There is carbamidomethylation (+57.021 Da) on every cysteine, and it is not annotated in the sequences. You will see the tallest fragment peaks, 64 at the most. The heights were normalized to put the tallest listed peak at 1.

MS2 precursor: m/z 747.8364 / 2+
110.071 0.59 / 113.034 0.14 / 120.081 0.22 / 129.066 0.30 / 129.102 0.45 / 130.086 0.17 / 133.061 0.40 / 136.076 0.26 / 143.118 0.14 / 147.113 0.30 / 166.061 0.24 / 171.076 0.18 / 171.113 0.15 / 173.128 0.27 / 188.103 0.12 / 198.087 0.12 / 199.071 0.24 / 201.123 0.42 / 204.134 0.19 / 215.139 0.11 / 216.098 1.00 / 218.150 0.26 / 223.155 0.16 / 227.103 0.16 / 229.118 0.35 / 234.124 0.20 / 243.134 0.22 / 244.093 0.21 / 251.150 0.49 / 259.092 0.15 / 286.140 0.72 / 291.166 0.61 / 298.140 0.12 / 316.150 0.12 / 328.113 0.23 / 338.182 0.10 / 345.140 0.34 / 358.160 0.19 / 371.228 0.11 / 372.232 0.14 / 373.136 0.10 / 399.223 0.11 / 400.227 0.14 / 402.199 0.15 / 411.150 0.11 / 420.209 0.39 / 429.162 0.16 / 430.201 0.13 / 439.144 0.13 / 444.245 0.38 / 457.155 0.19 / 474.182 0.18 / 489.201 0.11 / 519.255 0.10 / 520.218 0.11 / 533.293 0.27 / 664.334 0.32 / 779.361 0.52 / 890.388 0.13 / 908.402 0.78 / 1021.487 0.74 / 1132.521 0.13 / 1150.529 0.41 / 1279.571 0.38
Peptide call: TNEELEDMLESGK (very high)
PTMs: none | Formula: C60H99N15O27S | Calculated mass: 1493.6556 Da | Mass error: +1.8 ppm | Intensity explained: 55% | Taxon: Bos taurus | Measured neutral mass: 1493.658 Da | Stretches of unproven order: T1-N2
Ion assignments: [(129.102, "y1-H2O"), (130.086, "y1-NH3"), (147.113, "y1"), (188.103, "a2"), (198.087, "b2-H2O"), (199.071, "b2-NH3"), (204.134, "y2"), (215.139, "EL-CO internal"), (216.098, "b2"), (243.134, "EL internal"), (244.093, "NE internal"), (259.092, "EE internal"), (291.166, "y3"), (328.113, "b3-NH3"), (345.140, "b3"), (358.160, "LED internal"), (373.136, "NEE internal"), (402.199, "y4-H2O"), (420.209, "y4"), (457.155, "b4-NH3"), (474.182, "b4"), (489.201, "LEDM internal"), (533.293, "y5"), (664.334, "y6"), (779.361, "y7"), (890.388, "y8-H2O"), (908.402, "y8"), (1021.487, "y9"), (1132.521, "y10-H2O"), (1150.529, "y10"), (1279.571, "y11")]

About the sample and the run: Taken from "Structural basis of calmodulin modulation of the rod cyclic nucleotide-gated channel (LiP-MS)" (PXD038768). Sampled organism(s): Bos taurus. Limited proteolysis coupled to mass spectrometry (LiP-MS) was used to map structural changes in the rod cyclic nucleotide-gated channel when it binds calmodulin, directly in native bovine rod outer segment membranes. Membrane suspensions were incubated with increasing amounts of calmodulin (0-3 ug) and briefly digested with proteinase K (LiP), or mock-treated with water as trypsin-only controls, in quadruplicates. Conditions of this sample: material: rod outer segment membranes. Digest: trypsin. Acquisition: HCD on Orbitrap Exploris 480.